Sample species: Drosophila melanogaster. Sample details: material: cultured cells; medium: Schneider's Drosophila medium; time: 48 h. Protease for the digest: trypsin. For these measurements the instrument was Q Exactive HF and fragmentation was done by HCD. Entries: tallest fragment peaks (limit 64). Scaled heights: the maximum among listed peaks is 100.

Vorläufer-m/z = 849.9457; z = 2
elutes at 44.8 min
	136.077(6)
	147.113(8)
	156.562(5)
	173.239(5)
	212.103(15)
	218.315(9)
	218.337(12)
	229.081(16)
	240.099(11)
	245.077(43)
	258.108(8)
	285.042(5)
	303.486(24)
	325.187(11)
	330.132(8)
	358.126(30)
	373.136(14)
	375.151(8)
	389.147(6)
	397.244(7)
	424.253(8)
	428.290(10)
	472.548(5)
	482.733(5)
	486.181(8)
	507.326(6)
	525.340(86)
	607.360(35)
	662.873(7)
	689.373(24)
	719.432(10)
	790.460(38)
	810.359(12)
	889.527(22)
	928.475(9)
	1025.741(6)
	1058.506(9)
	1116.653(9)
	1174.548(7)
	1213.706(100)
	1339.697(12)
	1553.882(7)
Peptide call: [Acetyl]-ADEQPNLVAGHPPALK, probability 0.99
Modifications: acetylation on the N-terminus; Molecular formula: C75H119N21O24; Error: +1.9 ppm; Intensity explained: 75%; Cleavages seen: 10 of 15; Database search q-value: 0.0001; Protein: GEO09647p1 (BcDNA:RH17411, Q7JRC0); Species: Drosophila melanogaster; Residues the ladder does not order: A1-D2, N6-L7, G10-H11, P13-L15
Fragment ions: 1213.706: y12 | 525.340: y5 | 245.077: DE internal | 790.460: y8 | 607.360: y12 2+ | 358.126: b3 | 889.527: y9 | 229.081: b2 | 212.103: PN internal | 373.136: DEQ internal | 810.359: b7 | 240.099: EQ-H2O internal | 325.187: PNL internal | 719.432: y7 | 428.290: y4 | 1116.653: y11 | 147.113: y1 | 424.253: PNLV internal | 330.132: a3 | 258.108: EQ internal | 486.181: b4 | 1174.548: b11 | 662.873: y13-NH3 2+